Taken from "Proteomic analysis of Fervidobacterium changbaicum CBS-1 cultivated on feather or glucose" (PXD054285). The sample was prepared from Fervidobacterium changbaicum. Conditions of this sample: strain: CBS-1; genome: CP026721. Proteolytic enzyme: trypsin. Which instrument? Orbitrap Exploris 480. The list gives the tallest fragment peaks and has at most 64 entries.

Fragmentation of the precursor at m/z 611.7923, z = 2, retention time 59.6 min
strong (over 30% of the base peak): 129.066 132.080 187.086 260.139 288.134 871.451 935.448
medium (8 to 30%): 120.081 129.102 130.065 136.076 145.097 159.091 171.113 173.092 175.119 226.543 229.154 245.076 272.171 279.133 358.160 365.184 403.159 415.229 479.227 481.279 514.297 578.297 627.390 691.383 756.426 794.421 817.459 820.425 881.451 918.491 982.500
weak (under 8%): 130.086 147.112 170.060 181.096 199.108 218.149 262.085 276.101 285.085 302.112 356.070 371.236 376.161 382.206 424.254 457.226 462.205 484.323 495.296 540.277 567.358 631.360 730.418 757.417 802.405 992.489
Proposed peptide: TWDELVNM[+15.9949]AK 99%
Chemical formula: C53H83N13O18S
Calculated monoisotopic mass: 1221.5700 Da
Precursor mass error: +0.1 ppm
Intensity explained: 49%
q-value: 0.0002
Neutral mass: 1221.570 Da
Residues whose order the peaks leave open: T1-W2
Identified fragments: 129.102 (y1-18); 130.086 (y1-17); 147.112 (y1); 159.091 (imm(W)); 218.149 (y2); 260.139 (a2); 288.134 (b2); 358.160 (int DEL); 365.184 (y3); 403.159 (b3); 415.229 (y4-64); 457.226 (int DELV); 462.205 (y4-17); 479.227 (y4); 514.297 (y5-64); 578.297 (y5); 691.383 (y6); 756.426 (y7-64); 802.405 (y7-18); 820.425 (y7); 871.451 (y8-64); 935.448 (y8)
Apparently also in the isolation window: SGPTSYM[+15.9949]LVPR/2 at m/z 612.31, with 175.119 (y1); 272.171 (y2); 371.236 (y3); 484.323 (y4); 631.360 (y5); 794.421 (y6); 881.451 (y7); 982.500 (y8)